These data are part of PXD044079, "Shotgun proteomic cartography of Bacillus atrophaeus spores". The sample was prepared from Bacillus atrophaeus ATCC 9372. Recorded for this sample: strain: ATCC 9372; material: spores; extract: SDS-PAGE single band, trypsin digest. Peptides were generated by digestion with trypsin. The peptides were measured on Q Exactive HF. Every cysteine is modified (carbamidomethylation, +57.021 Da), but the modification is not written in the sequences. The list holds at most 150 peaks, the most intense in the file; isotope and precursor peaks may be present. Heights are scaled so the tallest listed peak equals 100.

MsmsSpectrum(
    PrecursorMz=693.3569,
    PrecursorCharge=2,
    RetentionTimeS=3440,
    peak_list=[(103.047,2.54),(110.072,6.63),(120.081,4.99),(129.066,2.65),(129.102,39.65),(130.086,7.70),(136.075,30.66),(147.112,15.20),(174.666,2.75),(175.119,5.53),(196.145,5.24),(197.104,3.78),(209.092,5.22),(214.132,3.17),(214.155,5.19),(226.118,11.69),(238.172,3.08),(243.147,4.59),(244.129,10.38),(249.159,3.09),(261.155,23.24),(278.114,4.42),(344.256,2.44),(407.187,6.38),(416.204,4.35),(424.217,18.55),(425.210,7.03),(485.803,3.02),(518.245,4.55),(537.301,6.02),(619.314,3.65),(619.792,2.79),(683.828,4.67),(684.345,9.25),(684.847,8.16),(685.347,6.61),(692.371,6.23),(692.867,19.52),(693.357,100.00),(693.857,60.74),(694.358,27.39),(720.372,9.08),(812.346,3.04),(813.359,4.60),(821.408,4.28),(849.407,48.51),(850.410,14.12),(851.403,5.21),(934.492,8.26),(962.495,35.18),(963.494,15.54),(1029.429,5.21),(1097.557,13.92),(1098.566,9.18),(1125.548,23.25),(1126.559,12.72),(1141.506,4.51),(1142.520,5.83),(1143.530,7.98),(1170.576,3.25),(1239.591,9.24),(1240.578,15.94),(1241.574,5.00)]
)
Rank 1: GREYLTEIYNK
Assignment confidence: near certain, 99%
Mass error: +0.4 ppm
Bonds covered: 7 of 10
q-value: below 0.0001
Protein: Inner spore coat protein (BATR1942_18400, A0ABM5M311)
Measured neutral mass: 1384.699 Da
Interpreted peaks: y1 +K = 147.112, y2 +N = 261.155, y3 +Y = 424.217, y4 +I = 537.301, b2 +GR = 214.132, b5 +EYL = 619.314, b6 +T = 720.372, b7 +E = 849.407, b7²⁺ = 425.210, b8 +I = 962.495, b9 +Y = 1125.548, b10 +N = 1239.591, y1-H2O = 129.102, y1-NH3 = 130.086, y2-NH3 = 244.129, y3-NH3 = 407.187, b2-NH3 = 197.104, b7-H2O²⁺ = 416.204, a6 = 692.371, a7 = 821.408, a8 = 934.492, a9 = 1097.557, prec-H2O²⁺ = 684.345, prec²⁺ = 693.357, int. YN = 278.114, Imm-Y = 136.075, prec-H2O²⁺ 13C = 684.847, prec-H2O²⁺ 13C2 = 685.347, prec²⁺ 13C = 693.857, prec²⁺ 13C2 = 694.358, b7 13C = 850.410, b8 13C = 963.494, a9 13C = 1098.566, b9 13C = 1126.559